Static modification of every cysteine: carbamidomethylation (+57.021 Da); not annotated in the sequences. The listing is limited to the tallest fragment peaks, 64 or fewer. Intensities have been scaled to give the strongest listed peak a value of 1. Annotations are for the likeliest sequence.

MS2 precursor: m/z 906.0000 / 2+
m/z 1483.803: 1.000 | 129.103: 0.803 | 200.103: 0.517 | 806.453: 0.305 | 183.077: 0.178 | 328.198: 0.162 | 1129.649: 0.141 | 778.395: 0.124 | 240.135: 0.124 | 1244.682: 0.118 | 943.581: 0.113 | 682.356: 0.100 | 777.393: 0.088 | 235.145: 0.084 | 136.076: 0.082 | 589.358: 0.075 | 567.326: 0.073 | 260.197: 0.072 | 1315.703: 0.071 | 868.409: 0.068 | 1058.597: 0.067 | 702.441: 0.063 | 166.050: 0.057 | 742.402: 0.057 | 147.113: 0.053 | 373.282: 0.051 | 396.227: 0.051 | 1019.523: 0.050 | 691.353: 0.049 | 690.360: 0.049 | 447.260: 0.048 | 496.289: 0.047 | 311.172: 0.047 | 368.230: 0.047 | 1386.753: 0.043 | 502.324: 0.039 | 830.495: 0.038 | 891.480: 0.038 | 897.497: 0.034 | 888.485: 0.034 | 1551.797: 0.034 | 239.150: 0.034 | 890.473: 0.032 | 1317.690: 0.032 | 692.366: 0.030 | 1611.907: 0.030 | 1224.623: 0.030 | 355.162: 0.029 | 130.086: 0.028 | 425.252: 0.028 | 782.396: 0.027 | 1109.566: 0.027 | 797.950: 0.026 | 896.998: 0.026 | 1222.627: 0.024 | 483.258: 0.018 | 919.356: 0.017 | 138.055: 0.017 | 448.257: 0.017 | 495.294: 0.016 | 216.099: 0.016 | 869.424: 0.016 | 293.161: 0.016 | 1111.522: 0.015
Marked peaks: 147.113 is y1 +K, 260.197 is y2 +L, 373.282 is y3 +I, 502.324 is y4 +E, 589.358 is y5 +S, 702.441 is y6 +L, 830.495 is y7 +Q, 943.581 is y8 +L, 1129.649 is y10 +AD, 1244.682 is y11 +D, 1315.703 is y12 +A, 1386.753 is y13 +A, 1483.803 is y14 +P, 742.402 is y14++, 1611.907 is y15 +K, 806.453 is y15++, 200.103 is b2 +AQ, 328.198 is b3 +K, 425.252 is b4 +P, 496.289 is b5 +A, 567.326 is b6 +A, 682.356 is b7 +D, 868.409 is b9 +AD, 1109.566 is b11 +LQ, 1551.797 is b15, 129.103 is y1-H2O, 130.086 is y1-NH3, 797.950 is y15-NH3++, 183.077 is b2-NH3, 311.172 is b3-NH3, 896.998 is prec-H2O++, 897.497 is prec-NH3++, 240.135 is PAA internal, 355.162 is PAAD internal, 368.230 is KPAA internal
Best match: AQKPAADADLQLSEILK (confident, 99%)
Modified residues: none
Elemental formula: C79H135N21O27
Bonds covered: 14 of 16
Source protein: Chromodomain-helicase-DNA-binding protein 1-like (CHD1L, Q86WJ1)
Location: 503-519
Organism: Homo sapiens
Stretches of unproven order: A1-Q2, A8-D9

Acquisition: The sample analysed here came from Homo sapiens. Frag. method: HCD.